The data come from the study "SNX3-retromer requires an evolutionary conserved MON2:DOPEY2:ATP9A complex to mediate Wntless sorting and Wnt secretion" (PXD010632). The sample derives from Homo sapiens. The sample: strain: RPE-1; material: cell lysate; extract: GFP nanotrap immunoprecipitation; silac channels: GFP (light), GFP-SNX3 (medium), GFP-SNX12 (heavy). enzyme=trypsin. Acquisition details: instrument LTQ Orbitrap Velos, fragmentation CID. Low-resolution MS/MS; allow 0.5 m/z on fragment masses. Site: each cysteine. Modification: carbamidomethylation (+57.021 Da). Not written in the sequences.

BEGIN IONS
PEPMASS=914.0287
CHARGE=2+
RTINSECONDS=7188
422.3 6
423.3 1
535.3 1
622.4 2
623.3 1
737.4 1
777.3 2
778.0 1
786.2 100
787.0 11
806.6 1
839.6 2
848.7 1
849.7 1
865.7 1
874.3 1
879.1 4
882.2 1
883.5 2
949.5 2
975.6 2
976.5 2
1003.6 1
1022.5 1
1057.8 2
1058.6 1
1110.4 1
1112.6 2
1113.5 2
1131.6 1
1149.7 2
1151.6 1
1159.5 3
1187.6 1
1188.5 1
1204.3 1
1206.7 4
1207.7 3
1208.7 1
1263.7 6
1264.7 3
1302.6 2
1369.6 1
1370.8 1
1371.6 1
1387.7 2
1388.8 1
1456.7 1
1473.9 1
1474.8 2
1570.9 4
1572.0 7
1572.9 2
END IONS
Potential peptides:
1. QQPPLGPSSSLLSLPGLK[+8.0142] 0.99
Modifications: a heavy SILAC label on K18 | Calculated mass: 1826.0393 Da | Matched intensity: 58% | Bond coverage: 4 of 17 | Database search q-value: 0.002 | Organism: Homo sapiens
Matched peaks:
y4: 422.3
y16 2+: 786.2
y12: 1206.7
y12 isotope: 1207.7
y13: 1263.7
y16: 1570.9